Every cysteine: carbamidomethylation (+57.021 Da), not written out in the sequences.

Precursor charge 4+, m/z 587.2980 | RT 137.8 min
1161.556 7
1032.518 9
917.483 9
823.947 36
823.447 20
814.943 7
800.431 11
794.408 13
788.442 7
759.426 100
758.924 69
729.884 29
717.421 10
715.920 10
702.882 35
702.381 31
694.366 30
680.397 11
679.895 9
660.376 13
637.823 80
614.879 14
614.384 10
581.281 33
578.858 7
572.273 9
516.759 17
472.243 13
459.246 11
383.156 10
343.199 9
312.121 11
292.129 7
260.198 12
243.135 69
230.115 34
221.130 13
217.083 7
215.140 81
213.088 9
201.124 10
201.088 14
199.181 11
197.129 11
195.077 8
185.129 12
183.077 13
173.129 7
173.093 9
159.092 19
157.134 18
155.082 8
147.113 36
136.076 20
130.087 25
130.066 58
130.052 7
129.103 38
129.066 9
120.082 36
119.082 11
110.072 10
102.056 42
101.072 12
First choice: TQLEWTEAILEDEQTQRQK (secure, 99%)
Elemental formula: C100H160N28O37
Monoisotopic mass: 2345.1499 Da
Matched intensity: 37%
Order taken from the database: T1-Q2, W5-T6, T15-Q18
Annotation:
y10^2	637.823
imm. E	102.056
y1-18	129.103
y1	147.113
b2	230.115
y9^2	581.281
y11^2	694.366
y12^2	729.884
y1-17	130.087
imm. W	159.092
y8^2	516.759
y13^2	794.408
y5	660.376
b4	472.243
imm. Q	101.072
y7^2	459.246
y7	917.483
b2-17	213.088
b3	343.199
y9-18^2	572.273
y8	1032.518
y6	788.442
y9	1161.556

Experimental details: The biological material was derived from Homo sapiens. The digest was prepared with trypsin. How were the ions fragmented? By HCD.